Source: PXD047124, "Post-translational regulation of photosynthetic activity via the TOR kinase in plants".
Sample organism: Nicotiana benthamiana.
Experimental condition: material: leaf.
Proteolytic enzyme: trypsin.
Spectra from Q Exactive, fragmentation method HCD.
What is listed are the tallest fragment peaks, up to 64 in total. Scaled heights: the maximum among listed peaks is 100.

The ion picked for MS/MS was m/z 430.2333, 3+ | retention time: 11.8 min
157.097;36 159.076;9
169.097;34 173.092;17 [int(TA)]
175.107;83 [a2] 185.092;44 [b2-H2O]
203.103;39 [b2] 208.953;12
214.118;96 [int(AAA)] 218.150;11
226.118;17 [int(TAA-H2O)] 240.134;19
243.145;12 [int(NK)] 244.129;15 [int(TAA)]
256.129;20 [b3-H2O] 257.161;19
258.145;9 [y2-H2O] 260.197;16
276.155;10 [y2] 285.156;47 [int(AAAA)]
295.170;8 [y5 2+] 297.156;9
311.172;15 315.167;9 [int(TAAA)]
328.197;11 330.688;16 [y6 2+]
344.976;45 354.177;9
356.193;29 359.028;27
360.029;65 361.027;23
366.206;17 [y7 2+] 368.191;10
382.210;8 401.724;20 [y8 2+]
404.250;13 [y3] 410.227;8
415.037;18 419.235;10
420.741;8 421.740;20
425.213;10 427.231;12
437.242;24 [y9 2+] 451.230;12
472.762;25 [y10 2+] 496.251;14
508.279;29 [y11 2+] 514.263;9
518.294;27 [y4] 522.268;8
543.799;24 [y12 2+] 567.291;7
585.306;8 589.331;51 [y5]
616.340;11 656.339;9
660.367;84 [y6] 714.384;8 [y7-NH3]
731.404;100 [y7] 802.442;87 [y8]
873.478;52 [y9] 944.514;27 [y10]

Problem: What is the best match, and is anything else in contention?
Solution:
1. TTAAAAAAAANKEK: 0.99

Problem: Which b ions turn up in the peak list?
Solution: b2.